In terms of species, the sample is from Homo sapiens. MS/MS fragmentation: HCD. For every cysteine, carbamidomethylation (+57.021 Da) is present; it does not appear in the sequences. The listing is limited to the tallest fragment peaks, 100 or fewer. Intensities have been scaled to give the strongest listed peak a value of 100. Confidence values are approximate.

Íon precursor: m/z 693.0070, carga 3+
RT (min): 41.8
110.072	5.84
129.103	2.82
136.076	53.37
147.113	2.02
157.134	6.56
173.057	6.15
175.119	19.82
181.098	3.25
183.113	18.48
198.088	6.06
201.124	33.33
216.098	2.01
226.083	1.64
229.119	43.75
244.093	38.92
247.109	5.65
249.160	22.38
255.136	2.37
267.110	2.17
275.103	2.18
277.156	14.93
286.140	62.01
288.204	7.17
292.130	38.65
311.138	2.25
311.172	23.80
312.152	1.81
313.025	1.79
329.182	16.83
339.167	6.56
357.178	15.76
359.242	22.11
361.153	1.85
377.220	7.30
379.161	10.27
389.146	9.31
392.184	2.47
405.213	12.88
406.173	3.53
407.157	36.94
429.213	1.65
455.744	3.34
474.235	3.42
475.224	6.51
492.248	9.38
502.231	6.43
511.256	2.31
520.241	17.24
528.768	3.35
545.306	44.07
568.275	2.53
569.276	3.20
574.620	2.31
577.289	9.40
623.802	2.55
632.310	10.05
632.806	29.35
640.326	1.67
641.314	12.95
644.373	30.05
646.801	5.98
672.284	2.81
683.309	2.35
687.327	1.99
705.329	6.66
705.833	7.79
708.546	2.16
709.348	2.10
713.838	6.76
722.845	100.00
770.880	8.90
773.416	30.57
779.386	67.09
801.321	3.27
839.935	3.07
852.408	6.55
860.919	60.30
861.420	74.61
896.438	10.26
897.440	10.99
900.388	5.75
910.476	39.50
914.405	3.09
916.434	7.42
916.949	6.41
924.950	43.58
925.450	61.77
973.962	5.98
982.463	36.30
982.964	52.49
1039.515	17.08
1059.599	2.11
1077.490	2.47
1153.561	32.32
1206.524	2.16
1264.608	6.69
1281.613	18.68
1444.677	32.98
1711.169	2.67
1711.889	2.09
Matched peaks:
ion	m/z
imm H	110.07
imm Y	136.08
int DG	173.06
y1	175.12
a2	201.12
int NE-CO	216.10
int NE-H2O	226.08
b2	229.12
int NE	244.09
int YI-CO	249.16
int EH	267.11
int YI	277.16
b3	286.14
y2	288.20
int YQ	292.13
a4	329.18
b4-H2O	339.17
b4	357.18
y3	359.24
int IYQ	405.21
int YQN	406.17
int DGAY	407.16
y8²⁺	455.74
a5	492.25
b5-H2O	502.23
y9-H2O²⁺	511.26
b5	520.24
y5	545.31
y10-H2O²⁺	568.28
y10²⁺	577.29
y11-H2O²⁺	632.31
y11-NH3²⁺	632.81
y11²⁺	641.31
y6	644.37
p-NH3³⁺	687.33
y12-H2O²⁺	713.84
y12²⁺	722.85
y13-NH3²⁺	770.88
y7	773.42
y13²⁺	779.39
y14-NH3²⁺	852.41
y14²⁺	860.92
y14²⁺ isotope	861.42
y15²⁺	896.44
y8	910.48
y16-NH3²⁺	916.43
y16²⁺	924.95
y16²⁺ isotope	925.45
y17²⁺	982.46
y17²⁺ isotope	982.96
y9	1039.52
y10	1153.56
y11	1281.61
y12	1444.68
Candidate: IDGAYIYQNEHEVGEAIR (almost certain, 99%)
Formula: C91H137N25O31
Precursor mass error: +3.8 ppm
Source protein: Aldo-keto reductase family 1 member D1 (AKR1D1, P51857)
Species: Homo sapiens
Order taken from the database: G14-E15